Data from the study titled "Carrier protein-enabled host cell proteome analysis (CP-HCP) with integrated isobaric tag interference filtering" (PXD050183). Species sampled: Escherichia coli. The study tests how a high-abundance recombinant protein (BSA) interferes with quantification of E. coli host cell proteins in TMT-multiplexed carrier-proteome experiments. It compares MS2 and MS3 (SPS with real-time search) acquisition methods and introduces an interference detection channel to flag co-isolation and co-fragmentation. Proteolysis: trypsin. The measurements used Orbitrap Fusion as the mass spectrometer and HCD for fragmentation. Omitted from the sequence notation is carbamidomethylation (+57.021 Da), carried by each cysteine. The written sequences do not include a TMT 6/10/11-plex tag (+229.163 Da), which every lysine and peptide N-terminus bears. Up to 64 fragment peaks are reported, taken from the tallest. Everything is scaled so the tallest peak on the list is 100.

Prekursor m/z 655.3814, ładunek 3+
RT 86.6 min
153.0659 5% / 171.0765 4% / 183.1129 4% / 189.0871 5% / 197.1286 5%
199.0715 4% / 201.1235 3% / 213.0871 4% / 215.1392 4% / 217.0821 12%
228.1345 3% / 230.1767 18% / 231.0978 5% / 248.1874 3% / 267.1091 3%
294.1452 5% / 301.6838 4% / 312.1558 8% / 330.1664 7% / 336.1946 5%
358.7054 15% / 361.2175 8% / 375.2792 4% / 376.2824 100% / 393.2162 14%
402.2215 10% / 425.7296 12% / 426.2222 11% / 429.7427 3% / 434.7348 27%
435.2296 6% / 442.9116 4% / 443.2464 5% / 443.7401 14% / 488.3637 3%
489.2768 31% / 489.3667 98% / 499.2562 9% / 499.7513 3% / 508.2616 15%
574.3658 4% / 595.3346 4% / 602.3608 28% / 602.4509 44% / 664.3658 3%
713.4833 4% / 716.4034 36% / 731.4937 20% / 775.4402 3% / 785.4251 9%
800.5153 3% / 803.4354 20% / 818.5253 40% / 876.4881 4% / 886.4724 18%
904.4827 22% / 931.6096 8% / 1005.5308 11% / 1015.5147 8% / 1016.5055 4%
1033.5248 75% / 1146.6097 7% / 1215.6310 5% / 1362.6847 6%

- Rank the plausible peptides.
  1. MQLNSTEISELIK: very high

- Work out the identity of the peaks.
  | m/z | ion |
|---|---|
| 171.0765 | internal ST-18 |
| 183.1129 | internal IS-18 |
| 189.0871 | internal ST |
| 199.0715 | internal SE-18 |
| 201.1235 | internal IS |
| 213.0871 | internal TE-18 |
| 217.0821 | internal SE |
| 228.1345 | internal LN |
| 231.0978 | internal TE |
| 312.1558 | internal EIS-18 |
| 330.1664 | internal EIS |
| 361.2175 | b(1) |
| 376.2824 | y(1) |
| 489.2768 | b(2) |
| 489.3667 | y(2) |
| 574.3658 | a(3) |
| 602.3608 | b(3) |
| 602.4509 | y(3) |
| 713.4833 | y(4)-18 |
| 716.4034 | b(4) |
| 731.4937 | y(4) |
| 775.4402 | a(5) |
| 785.4251 | b(5)-18 |
| 800.5153 | y(5)-18 |
| 803.4354 | b(5) |
| 818.5253 | y(5) |
| 876.4881 | a(6) |
| 886.4724 | b(6)-18 |
| 904.4827 | b(6) |
| 931.6096 | y(6) |
| 1005.5308 | a(7) |
| 1015.5147 | b(7)-18 |
| 1016.5055 | b(7)-17 |
| 1033.5248 | b(7) |
| 1146.6097 | b(8) |
| 1215.6310 | b(9)-18 |
| 1362.6847 | b(10) |

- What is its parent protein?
  ATP synthase subunit alpha (atpA, P0ABB2), residues 1 to 13.

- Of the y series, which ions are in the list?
  y1, y2, y3, y4, y5 and y6.

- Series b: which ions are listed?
  b1, b2, b3, b4, b5, b6, b7, b8 and b10.